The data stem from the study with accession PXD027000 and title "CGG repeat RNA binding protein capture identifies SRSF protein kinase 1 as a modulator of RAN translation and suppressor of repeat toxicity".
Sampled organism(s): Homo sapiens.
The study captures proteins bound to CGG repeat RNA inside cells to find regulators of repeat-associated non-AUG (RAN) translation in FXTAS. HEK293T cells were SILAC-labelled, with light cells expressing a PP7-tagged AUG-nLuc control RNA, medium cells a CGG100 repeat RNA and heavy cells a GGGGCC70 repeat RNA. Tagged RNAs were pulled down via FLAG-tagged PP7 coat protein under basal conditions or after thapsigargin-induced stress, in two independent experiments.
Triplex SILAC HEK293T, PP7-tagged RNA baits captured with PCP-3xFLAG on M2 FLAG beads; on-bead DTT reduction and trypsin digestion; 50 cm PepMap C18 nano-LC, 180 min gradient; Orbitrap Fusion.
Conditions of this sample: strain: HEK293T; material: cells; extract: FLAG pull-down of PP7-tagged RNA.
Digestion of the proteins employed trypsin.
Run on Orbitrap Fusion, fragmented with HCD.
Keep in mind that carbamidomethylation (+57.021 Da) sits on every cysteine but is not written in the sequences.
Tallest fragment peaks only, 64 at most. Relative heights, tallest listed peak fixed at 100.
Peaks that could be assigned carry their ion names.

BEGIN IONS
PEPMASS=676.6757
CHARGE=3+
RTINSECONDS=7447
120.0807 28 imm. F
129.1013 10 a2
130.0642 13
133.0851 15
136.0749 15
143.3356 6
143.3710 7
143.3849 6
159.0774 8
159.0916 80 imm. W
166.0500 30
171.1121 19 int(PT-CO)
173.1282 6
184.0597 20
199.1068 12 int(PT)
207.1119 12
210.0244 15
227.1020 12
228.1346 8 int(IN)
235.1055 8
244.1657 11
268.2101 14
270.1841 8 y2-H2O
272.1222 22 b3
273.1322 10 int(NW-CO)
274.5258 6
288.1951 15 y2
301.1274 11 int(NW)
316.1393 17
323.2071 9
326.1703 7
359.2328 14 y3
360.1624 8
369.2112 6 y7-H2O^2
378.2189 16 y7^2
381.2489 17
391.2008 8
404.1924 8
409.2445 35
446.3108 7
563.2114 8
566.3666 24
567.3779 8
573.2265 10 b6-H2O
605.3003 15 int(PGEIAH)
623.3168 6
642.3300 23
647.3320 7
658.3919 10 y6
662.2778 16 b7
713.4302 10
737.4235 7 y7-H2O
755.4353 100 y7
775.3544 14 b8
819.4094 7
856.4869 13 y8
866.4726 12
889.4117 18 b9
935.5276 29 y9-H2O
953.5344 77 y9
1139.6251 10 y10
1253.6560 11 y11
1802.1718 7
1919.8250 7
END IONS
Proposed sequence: VGDFGDAINWPTPGEIAHK(+4)
How sure: 99%
Alternative assignments: nothing close
Theoretical neutral mass: 2027.0050 Da; Mass error: +0.1 ppm; Matched intensity: 57%; Bonds covered: 10 of 18; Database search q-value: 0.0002; From protein: La-related protein 1 (LARP1, Q6PKG0); Position in protein: 167-185